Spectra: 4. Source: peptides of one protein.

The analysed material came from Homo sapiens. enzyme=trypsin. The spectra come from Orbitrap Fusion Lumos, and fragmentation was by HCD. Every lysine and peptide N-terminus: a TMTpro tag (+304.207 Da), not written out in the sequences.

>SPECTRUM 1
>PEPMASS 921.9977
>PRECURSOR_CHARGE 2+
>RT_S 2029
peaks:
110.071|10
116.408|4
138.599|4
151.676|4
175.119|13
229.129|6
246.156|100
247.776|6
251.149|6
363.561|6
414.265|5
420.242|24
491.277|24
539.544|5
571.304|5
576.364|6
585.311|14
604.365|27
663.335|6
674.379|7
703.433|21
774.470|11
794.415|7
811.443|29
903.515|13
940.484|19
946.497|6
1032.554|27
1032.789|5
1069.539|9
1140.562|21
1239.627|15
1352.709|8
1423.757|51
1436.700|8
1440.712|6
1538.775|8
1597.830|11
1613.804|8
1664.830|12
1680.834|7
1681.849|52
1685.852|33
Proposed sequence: DALVAEEHLTVDAR 0.99
Identified fragments:
H immonium 110.071
y1 175.119
y2-NH3 229.129
y2 246.156
internal HL 251.149
b1 420.242
b2 491.277
a3 576.364
b8++ 585.311
b3 604.365
y6 674.379
b4 703.433
b5 774.470
y7-NH3 794.415
y7 811.443
b6 903.515
y8 940.484
b7 1032.554
y9 1069.539
y10 1140.562
y11 1239.627
y12 1352.709
y13 1423.757
b12 1597.830

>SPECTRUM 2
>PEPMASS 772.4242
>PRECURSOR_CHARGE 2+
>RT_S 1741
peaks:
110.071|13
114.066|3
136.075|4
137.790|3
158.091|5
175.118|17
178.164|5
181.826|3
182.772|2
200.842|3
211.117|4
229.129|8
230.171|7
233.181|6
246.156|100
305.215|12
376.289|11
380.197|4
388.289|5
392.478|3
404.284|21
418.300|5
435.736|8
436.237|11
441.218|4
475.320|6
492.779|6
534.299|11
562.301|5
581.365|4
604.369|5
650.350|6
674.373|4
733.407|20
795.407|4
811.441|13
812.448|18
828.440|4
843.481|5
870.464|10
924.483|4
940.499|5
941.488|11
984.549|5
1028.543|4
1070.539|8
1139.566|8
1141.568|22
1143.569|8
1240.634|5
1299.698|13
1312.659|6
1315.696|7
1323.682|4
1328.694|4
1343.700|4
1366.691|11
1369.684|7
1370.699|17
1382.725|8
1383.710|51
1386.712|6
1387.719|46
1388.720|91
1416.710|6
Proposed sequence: VAEEHLTVDAR 0.99
Identified fragments:
H immonium 110.071
y1-NH3 158.091
y1 175.118
y2-NH3 229.129
y2 246.156
cleaved tag 305.215
a1 376.289
b1 404.284
b5++ 435.736
b2 475.320
b3 604.369
y6 674.373
b4 733.407
y7 811.441
b5 870.464
y8 940.499

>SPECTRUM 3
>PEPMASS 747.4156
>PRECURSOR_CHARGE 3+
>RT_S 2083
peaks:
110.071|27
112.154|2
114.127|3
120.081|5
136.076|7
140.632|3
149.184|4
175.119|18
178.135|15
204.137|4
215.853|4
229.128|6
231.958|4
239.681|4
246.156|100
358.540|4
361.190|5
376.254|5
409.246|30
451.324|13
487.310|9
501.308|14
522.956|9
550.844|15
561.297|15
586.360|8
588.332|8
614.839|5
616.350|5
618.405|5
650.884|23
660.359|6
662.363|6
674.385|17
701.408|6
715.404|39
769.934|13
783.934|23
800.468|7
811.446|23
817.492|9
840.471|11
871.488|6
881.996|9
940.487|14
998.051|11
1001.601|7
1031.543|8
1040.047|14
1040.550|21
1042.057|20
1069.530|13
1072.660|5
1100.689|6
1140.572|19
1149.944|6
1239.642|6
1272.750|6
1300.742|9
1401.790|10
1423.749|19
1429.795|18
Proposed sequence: QRLDALVAEEHLTVDAR 0.98
Identified fragments:
H immonium 110.071
y1 175.119
y2-NH3 229.128
y2 246.156
y3 361.190
b4++ 409.246
b6++ 501.308
b7++ 550.844
y5 561.297
b8++ 586.360
b9++ 650.884
y6 674.385
b10++ 715.404
b11++ 783.934
b4-NH3 800.468
y7 811.446
b4 817.492
b12++ 840.471
b5-NH3 871.488
b13-H2O++ 881.996
y8 940.487
b15++ 998.051
b6 1001.601
y9 1069.530
b7 1100.689
y10 1140.572
y11 1239.642
b9 1300.742
y13 1423.749
b10 1429.795

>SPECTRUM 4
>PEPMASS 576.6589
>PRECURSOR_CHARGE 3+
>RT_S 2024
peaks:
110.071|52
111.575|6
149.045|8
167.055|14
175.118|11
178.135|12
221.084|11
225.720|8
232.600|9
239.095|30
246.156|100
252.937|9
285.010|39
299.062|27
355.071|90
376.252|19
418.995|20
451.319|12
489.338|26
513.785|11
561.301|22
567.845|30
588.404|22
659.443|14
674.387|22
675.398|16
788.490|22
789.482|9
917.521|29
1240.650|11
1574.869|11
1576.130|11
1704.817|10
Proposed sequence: ALVAEEHLTVDAR 0.99
Identified fragments:
H immonium 110.071
y1 175.118
y2 246.156
b1 376.252
b2 489.338
y5 561.301
b3 588.404
b4 659.443
y6 674.387
b10-H2O++ 675.398
b5 788.490
b6 917.521

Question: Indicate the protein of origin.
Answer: ADP-sugar pyrophosphatase (NUDT5, Q9UKK9).

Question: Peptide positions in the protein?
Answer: QRLDALVAEEHLTVDAR (180-196), DALVAEEHLTVDAR (183-196), ALVAEEHLTVDAR (184-196), VAEEHLTVDAR (186-196).

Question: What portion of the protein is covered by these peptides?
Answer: They cover 17 of 219 residues (8%).